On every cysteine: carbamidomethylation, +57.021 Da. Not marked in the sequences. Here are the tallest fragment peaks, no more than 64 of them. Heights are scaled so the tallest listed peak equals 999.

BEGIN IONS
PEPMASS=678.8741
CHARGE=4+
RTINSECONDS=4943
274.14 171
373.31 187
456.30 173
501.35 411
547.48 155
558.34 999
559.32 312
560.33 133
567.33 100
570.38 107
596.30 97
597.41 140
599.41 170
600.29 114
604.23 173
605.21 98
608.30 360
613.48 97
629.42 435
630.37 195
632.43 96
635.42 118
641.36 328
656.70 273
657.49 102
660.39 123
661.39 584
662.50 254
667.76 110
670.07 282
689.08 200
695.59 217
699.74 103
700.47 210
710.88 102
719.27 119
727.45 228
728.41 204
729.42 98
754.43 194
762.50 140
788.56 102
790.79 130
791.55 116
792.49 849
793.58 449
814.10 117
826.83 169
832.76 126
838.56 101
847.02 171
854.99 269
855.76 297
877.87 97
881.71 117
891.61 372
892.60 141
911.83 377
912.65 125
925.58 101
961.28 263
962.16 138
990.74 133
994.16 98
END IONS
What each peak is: 274.14 = y2 +VR | 373.31 = y3 +V | 501.35 = y4 +Q | 558.34 = y5 +G | 629.42 = y6 +A | 792.49 = y7 +Y | 891.61 = y8 +V | 547.48 = b11++ | 689.08 = b14++ +IIG | 762.50 = b15++ +F | 854.99 = b18++ +GAG | 911.83 = b19++ +L | 608.30 = b19+++ | 961.28 = b20++ +V | 641.36 = b20+++ | 596.30 = a6 | 559.32 = y5 13C | 630.37 = y6 13C | 793.58 = y7 13C | 892.60 = y8 13C
Best hit: RGDAHSGDLALIIGFGAGLVYAGQVVR
ID confidence: 0.99
Chemical formula: C121H194N36O35
Calculated mass: 2711.4507 Da
Matched intensity: 49%
Cleavages seen: 11 of 26
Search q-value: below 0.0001
Precursor neutral mass: 2711.467 Da
Residues the ladder does not order: R1-L11, I12-G14, G16-G18, V26-R27

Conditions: Sample origin: Cutibacterium granulosum DSM 20700. The peptides result from digestion with trypsin. Instrument: Orbitrap Fusion Lumos, CID. Fragments were measured at unit resolution, so match them within 0.5 m/z.